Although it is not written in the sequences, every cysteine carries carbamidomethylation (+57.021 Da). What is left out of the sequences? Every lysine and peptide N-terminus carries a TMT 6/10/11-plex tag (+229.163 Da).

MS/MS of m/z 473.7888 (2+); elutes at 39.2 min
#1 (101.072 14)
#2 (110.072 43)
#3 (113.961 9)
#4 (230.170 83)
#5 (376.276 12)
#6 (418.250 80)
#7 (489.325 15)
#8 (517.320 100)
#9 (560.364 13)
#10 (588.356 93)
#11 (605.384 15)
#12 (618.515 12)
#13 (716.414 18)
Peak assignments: b2 at 418.250, b3 at 517.320, b4 at 588.356, b5 at 716.414, a3 at 489.325, a4 at 560.364, Q immonium at 101.072, tag ion at 230.170
Possible identities:
  STVAQLV, probable, 95%
Mods: only the fixed ones | Elemental formula: C39[13C]4H76N9[15N]O13 | Calculated mass: 945.5698 Da | Intensity explained: 82% | Bond coverage: 4 of 6 | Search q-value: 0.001 | Source protein: ATP synthase subunit alpha (atp5fa1, Q08BA1) | Position in protein: 253-259 | Observed mass: 945.563 Da | Peptide ends: one end was not made by the enzyme | Order taken from the database: S1-T2, L6-V7

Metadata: Organism(s): Danio rerio. Sample details: material: liver; time: 21 days exposure. The digesting enzyme was trypsin. The experiment used Q Exactive as its mass spectrometer.